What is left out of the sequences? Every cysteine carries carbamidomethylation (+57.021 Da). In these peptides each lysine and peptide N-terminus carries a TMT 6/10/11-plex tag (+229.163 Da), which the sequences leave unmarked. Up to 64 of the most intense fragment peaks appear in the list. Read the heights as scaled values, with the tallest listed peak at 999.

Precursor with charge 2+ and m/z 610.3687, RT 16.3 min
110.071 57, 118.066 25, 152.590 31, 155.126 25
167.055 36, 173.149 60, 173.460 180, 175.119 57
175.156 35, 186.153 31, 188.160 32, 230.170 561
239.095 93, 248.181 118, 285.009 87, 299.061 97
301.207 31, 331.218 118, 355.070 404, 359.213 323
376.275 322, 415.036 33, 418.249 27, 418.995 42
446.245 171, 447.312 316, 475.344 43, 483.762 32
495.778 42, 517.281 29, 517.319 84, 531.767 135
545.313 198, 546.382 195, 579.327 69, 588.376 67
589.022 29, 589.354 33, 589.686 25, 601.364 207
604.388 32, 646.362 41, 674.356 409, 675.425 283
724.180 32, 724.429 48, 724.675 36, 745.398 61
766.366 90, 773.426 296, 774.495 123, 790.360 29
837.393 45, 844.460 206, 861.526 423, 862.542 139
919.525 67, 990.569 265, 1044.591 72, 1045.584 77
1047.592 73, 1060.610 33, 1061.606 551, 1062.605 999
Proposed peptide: ESVEVAK, 99%
Elemental formula: C48[13C]8H96N10[15N]2O17
Calculated mass: 1218.7225 Da
Bonds covered: 6 of 6
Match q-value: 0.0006
Source protein: Dynein axonemal heavy chain 7 (DNAH7, Q8WXX0)
Residues: 2633-2639
Protein's organism: Homo sapiens
Observed mass: 1218.723 Da
What each peak is: {"intact tag": 230.17, "y6": 861.53, "b4": 674.36, "b1": 359.21, "y1": 376.28, "y2": 447.31, "b5": 773.43, "y4": 675.43, "parent-H2O++": 601.36, "b6": 844.46, "b3": 545.31, "y3": 546.38, "b2": 446.25, "y5": 774.50, "a1": 331.22, "a3": 517.32, "a4": 646.36, "a2": 418.25}

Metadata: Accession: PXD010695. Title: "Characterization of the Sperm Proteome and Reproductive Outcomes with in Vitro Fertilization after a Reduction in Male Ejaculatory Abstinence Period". Sampled organism(s): Homo sapiens. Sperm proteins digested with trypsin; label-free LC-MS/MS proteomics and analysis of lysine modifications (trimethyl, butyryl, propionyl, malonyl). Experimental condition: material: sperm from semen; clinical group: normal. The digest was prepared with trypsin. Instrument used: Orbitrap Fusion. Fragmentation used: HCD.